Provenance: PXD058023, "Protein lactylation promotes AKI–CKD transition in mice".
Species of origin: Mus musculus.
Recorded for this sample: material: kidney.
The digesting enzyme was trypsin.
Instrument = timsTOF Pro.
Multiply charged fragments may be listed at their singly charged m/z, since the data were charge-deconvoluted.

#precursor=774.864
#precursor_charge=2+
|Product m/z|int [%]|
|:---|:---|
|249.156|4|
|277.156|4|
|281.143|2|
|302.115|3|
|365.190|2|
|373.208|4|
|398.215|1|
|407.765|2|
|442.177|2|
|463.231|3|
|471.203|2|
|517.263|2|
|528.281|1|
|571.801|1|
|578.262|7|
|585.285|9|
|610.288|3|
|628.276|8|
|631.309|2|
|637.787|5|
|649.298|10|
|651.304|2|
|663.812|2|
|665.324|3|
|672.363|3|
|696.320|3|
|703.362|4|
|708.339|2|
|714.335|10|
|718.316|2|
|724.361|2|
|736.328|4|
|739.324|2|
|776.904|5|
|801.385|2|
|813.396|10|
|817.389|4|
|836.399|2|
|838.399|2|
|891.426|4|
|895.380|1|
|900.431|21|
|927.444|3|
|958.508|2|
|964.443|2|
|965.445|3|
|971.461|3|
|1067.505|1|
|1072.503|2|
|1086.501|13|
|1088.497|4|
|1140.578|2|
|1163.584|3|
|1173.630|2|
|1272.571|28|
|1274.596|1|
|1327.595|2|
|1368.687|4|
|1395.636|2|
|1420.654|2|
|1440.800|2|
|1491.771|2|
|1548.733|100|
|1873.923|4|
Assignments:
| m/z | ion |
|---|---|
| 249.156 | a_2 |
| 277.156 | b_2 |
| 302.115 | internal WD |
| 373.208 | y_3 |
| 463.231 | b_3 |
| 471.203 | y_4-NH3 |
| 578.262 | b_4 |
| 585.285 | y_5 |
| 628.276 | y_11-NH3^2 |
| 649.298 | b_5 |
| 696.320 | y_6-H2O |
| 708.339 | a_6 |
| 714.335 | y_6 |
| 718.316 | b_6-H2O |
| 736.328 | b_6 |
| 813.396 | y_7 |
| 817.389 | b_7-H2O |
| 900.431 | y_8 |
| 964.443 | b_8 |
| 971.461 | y_9 |
| 1086.501 | y_10 |
| 1272.571 | y_11 |
Peptide: YLWDASVEPDPEK
Conf.: very high
Other candidates: nothing close
Modifications: none; Intensity explained: 44%; Bonds covered: 8 of 12; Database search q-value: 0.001; Source protein: NADH dehydrogenase [ubiquinone] 1 beta subcomplex subunit 7 (Ndufb7, Q9CR61); Protein positions: 9-21; Neutral mass: 1547.713 Da; Order taken from the database: Y1-L2, P9-D10, P11-K13